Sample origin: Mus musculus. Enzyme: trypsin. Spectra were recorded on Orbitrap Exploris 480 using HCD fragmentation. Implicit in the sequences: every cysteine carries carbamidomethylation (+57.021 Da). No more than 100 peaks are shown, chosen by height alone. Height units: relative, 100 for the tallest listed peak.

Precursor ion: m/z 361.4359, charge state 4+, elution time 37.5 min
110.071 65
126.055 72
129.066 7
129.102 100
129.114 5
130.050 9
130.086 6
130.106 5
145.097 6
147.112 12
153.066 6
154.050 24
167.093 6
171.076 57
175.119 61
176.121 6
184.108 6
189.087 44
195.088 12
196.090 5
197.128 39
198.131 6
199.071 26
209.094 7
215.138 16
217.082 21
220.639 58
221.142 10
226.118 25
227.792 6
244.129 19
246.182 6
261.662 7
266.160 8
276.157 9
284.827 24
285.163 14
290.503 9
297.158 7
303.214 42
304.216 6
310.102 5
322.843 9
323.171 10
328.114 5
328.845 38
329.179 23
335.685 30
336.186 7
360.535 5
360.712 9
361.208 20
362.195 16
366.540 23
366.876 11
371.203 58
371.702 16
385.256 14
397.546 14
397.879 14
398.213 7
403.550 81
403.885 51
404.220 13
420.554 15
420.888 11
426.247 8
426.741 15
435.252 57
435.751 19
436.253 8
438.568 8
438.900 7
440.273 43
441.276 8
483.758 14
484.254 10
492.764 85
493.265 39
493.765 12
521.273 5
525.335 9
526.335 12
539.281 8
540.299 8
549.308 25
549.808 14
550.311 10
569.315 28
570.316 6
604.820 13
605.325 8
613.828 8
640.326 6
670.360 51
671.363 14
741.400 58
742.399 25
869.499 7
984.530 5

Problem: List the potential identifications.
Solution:
1) ESEIDKATEHKR [near certain, 99%]

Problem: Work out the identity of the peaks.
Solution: 175.119 = y(1), 303.214 = y(2), 440.273 = y(3), 220.639 = y(3)(2+), 569.315 = y(4), 670.360 = y(5), 335.685 = y(5)(2+), 741.400 = y(6), 371.203 = y(6)(2+), 869.499 = y(7), 435.252 = y(7)(2+), 290.503 = y(7)(3+), 984.530 = y(8), 492.764 = y(8)(2+), 328.845 = y(8)(3+), 549.308 = y(9)(2+), 366.540 = y(9)(3+), 613.828 = y(10)(2+), 438.568 = y(11)(3+), 217.082 = b(2), 276.157 = y(4)-18(2+), 426.247 = y(7)-18(2+), 426.741 = y(7)-17(2+), 483.758 = y(8)-18(2+), 540.299 = y(9)-18(2+), 604.820 = y(10)-18(2+), 199.071 = b(2)-18, 328.114 = b(3)-18, 189.087 = a(2), 244.129 = internal DK, 266.160 = internal HK, 110.071 = immonium H, 129.114 = immonium R, 176.121 = y(1) iso1, 221.142 = y(3)(2+) iso1, 304.216 = y(2) iso1, 329.179 = y(8)(3+) iso1, 336.186 = y(5)(2+) iso1, 366.876 = y(9)(3+) iso1, 371.702 = y(6)(2+) iso1, 435.751 = y(7)(2+) iso1, 436.253 = y(7)(2+) iso2, 438.900 = y(11)(3+) iso1, 441.276 = y(3) iso1, 493.265 = y(8)(2+) iso1, 493.765 = y(8)(2+) iso2, 549.808 = y(9)(2+) iso1, 550.311 = y(9)(2+) iso2, 570.316 = y(4) iso1, 605.325 = y(10)-18(2+) iso1, 671.363 = y(5) iso1, 742.399 = y(6) iso1